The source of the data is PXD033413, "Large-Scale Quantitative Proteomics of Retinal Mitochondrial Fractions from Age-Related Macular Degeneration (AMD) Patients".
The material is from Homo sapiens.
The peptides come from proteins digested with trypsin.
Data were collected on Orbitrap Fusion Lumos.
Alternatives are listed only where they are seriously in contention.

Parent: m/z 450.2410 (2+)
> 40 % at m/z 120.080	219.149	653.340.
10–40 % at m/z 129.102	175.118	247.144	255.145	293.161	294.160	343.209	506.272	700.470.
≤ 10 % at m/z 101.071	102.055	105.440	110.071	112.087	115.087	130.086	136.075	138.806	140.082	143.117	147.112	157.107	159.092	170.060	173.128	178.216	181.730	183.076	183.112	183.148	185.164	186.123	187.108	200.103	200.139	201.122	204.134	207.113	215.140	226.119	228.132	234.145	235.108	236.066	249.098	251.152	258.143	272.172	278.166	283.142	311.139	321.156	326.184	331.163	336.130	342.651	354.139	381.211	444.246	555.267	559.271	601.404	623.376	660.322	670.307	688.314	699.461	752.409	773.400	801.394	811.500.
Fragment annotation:
  175.118 y1
  272.172 y2
  343.209 y3
  506.272 y4
  653.340 y5
  752.409 y6
  247.144 b2
  157.107 y1-H2O
  255.145 y2-NH3
  326.184 y3-NH3
  219.149 a2
  207.113 int(YA-CO)
  235.108 int(YA)
  283.142 int(FY-CO)
  311.139 int(FY)
  112.087 Imm-R-NH3
  120.080 Imm-F
  136.075 Imm-Y
Shortlist:
#1 FVFYAPR (prob. 99%)
Mods: none; Formula: C46H62N10O9; Monoisotopic mass: 898.4701 Da; Mass error: -3.0 ppm; Explained intensity: 63%; Stretches of unproven order: none